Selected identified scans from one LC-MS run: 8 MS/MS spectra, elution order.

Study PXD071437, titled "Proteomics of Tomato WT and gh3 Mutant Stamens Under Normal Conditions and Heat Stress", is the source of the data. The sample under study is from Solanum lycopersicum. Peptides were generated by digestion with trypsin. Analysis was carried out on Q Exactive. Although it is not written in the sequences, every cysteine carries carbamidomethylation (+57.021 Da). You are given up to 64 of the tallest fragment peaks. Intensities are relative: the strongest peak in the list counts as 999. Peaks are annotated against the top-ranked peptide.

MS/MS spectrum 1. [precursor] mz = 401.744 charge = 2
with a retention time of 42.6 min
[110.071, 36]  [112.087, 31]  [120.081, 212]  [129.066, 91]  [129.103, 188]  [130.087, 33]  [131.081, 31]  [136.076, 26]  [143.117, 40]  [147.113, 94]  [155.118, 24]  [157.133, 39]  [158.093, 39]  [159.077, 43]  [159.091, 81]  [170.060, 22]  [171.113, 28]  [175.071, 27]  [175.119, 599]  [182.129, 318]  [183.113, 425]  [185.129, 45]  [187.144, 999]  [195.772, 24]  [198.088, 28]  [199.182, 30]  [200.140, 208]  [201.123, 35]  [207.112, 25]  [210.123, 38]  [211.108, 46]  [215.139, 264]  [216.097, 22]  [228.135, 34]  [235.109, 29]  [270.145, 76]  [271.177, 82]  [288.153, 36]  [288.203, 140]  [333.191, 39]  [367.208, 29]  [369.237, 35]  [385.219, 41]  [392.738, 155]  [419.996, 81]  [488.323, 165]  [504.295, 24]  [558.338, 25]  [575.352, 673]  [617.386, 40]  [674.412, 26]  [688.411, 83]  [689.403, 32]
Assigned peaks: y5+ = 575.352, y1+ = 175.119, a2+ = 200.140, y4+ = 488.323, parent-H2O++ = 392.738, y2+ = 288.203, y2-NH3+ = 271.177, b2-NH3+ = 211.108, y1-NH3+ = 158.093, b2-H2O+ = 210.123, b2+ = 228.135, R-NH3 immonium = 112.087
Candidate sequences:
1) QVSSLLR	98%
Chemical formula: C34H63N11O11

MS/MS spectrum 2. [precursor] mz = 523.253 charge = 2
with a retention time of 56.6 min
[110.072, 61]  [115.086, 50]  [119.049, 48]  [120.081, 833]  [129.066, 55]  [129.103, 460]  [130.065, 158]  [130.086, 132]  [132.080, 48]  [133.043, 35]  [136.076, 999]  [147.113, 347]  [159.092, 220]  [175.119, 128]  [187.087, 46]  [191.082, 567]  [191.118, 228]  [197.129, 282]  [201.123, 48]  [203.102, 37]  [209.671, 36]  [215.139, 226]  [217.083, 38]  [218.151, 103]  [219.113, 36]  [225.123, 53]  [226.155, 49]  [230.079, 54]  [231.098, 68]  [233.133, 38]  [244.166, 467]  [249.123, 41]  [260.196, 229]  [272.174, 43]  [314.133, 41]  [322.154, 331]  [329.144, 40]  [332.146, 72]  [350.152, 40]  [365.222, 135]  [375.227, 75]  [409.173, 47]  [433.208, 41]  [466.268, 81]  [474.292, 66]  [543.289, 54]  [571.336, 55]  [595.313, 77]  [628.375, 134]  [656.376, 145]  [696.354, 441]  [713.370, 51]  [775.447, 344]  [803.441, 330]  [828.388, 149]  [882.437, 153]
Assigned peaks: Y immonium = 136.076, F immonium = 120.081, y1-H2O+ = 129.103, y6+ = 696.354, y1+ = 147.113, a2+ = 322.154, internal-FA-CO = 191.118, W immonium = 159.092, y7+ = 882.437, y3+ = 365.222, y1-NH3+ = 130.086, y2+ = 218.151, y4+ = 466.268, y5+ = 595.313, b2-H2O+ = 332.146, internal-TE = 231.098, y4-NH3++ = 225.123, y2-NH3+ = 201.123, internal-TF = 249.123, y7-NH3++ = 433.208, b2+ = 350.152, internal-TE-CO = 203.102, internal-FA = 219.113
Candidate sequences:
1) YWTETFAK	99%
Chemical formula: C51H68N10O14

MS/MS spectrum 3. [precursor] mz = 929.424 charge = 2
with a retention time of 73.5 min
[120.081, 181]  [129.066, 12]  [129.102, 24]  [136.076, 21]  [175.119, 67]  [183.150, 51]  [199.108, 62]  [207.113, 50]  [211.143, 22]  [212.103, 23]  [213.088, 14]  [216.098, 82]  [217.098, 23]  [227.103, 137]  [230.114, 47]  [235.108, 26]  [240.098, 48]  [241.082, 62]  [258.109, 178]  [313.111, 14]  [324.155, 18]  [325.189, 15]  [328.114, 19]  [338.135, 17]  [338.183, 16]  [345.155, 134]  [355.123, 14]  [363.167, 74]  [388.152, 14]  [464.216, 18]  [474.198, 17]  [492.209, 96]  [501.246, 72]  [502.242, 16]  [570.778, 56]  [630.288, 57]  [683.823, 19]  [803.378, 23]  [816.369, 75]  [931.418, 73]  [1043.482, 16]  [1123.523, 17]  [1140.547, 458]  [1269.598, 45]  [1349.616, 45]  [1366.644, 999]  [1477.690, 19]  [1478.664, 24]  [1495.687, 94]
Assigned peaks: y10+ = 1366.644, y8+ = 1140.547, F immonium = 120.081, internal-QE = 258.109, internal-EP = 227.103, b3-H2O+ = 345.155, b4+ = 492.209, y11+ = 1495.687, internal-SQ = 216.098, y5+ = 816.369, b3+ = 363.167, y3+ = 501.246, y1+ = 175.119, internal-EP-CO = 199.108, y4+ = 630.288, y8++ = 570.778, internal-PI-CO = 183.150, a2+ = 207.113, internal-QE-H2O = 240.098, internal-QE-CO = 230.114, y10-NH3+ = 1349.616, y9+ = 1269.598, b2+ = 235.108, y11-NH3+ = 1478.664, b2-H2O+ = 217.098, y12-H2O++ = 803.378, internal-PI = 211.143, Y immonium = 136.076, y10++ = 683.823, internal-PEP = 324.155, a4+ = 464.216, y8-NH3+ = 1123.523, b4-H2O+ = 474.198, y2+ = 338.183, internal-PIN = 325.189
Candidate sequences:
1) FSQEPEPINWEYYR	99%
Chemical formula: C87H116N20O26

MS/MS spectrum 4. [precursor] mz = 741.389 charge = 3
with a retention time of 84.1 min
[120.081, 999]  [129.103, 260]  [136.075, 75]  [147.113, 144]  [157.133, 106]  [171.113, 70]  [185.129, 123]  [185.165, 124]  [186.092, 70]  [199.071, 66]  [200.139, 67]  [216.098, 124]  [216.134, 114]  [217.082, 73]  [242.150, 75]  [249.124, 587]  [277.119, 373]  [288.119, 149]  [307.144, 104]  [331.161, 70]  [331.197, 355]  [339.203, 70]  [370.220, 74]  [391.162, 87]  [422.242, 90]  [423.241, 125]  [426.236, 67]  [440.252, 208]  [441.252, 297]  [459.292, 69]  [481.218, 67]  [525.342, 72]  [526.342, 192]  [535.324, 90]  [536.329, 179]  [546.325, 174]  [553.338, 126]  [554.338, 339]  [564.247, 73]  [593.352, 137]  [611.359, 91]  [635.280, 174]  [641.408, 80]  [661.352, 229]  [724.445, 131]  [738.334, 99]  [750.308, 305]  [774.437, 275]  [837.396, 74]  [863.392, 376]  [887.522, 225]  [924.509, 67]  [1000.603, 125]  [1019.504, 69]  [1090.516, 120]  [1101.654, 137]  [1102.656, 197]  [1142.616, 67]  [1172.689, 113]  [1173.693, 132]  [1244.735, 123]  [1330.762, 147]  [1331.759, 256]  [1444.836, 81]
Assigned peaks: F immonium = 120.081, a2+ = 249.124, b2+ = 277.119, y3+ = 331.197, y7+ = 774.437, y1-H2O+ = 129.103, y6+ = 661.352, y8+ = 887.522, y5+ = 546.325, internal-SEA = 288.119, y13+ = 1330.762, y1+ = 147.113, y10+ = 1101.654, y11+ iso1 = 1173.693, y9+ = 1000.603, internal-NT = 216.098, internal-AL = 185.129, y2-H2O+ = 216.134, y11+ = 1172.689, internal-AL-CO = 157.133, b3+ = 391.162, internal-SE = 217.082, internal-DSK = 331.161, y4+ = 459.292, internal-SE-H2O = 199.071
Candidate sequences:
1) FENTSEALSAATLLIDSKPSK	99%
Chemical formula: C97H160N24O35

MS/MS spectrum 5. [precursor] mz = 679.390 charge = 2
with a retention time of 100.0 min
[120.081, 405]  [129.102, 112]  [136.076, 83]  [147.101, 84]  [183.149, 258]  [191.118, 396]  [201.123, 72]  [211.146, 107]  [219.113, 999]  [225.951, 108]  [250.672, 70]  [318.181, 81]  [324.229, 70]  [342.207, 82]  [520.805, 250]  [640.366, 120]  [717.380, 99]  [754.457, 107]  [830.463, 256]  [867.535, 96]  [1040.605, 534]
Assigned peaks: b2+ = 219.113, y9+ = 1040.605, F immonium = 120.081, a2+ = 191.118, internal-PL-CO = 183.149, y7+ = 830.463, y9++ = 520.805, y1-H2O+ = 129.102, internal-PL = 211.146, y6+ = 717.380, b3+ = 318.181, internal-PLL = 324.229
Candidate sequences:
1) FAVPLLDLDLNK	90%
Chemical formula: C64H104N14O18

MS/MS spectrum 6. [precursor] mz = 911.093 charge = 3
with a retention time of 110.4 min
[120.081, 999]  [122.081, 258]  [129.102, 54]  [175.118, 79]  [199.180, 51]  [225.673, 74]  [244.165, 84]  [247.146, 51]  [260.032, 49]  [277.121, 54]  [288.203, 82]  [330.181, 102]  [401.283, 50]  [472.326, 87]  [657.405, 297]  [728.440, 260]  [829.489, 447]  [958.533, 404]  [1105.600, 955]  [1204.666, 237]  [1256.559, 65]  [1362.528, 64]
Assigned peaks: F immonium = 120.081, y10+ = 1105.600, y8+ = 829.489, y9+ = 958.533, y6+ = 657.405, y7+ = 728.440, y11+ = 1204.666, b3-H2O+ = 330.181, y4+ = 472.326, y2+ = 288.203, y1+ = 175.118, b14-H2O+ = 1362.528, internal-FV = 247.146, y3+ = 401.283
Candidate sequences:
1) FSLADAGDGMDDANFVFETANAAILR	90%
Chemical formula: C119H179N31O41S

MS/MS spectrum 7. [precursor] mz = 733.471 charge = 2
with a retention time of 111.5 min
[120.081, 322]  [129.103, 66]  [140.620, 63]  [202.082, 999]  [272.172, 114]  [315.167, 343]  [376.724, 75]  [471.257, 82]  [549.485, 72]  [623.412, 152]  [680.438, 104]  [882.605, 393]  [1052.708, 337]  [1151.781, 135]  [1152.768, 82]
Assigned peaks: b2+ = 202.082, y8+ = 882.605, b3+ = 315.167, y10+ = 1052.708, internal-PVSLLL = 623.412, y11+ = 1151.781, b5+ = 471.257, y1-H2O+ = 129.103
Candidate sequences:
1) SNIVGLPVSLLLLK	90%
Chemical formula: C69H124N16O18

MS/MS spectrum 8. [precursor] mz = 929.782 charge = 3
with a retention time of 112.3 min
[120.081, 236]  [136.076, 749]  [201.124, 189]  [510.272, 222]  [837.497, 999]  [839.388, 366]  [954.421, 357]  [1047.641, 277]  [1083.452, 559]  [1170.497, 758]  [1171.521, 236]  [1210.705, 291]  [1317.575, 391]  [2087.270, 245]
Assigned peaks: b8+ = 837.497, y10+ = 1170.497, Y immonium = 136.076, y9+ = 1083.452, y11+ = 1317.575, y7+ = 839.388, y8+ = 954.421, b11+ = 1210.705, b10+ = 1047.641, F immonium = 120.081, y4+ = 510.272
Candidate sequences:
1) LALFHGVVPIYMEFSEDAEETFSR	90%
Chemical formula: C128H187N29O39S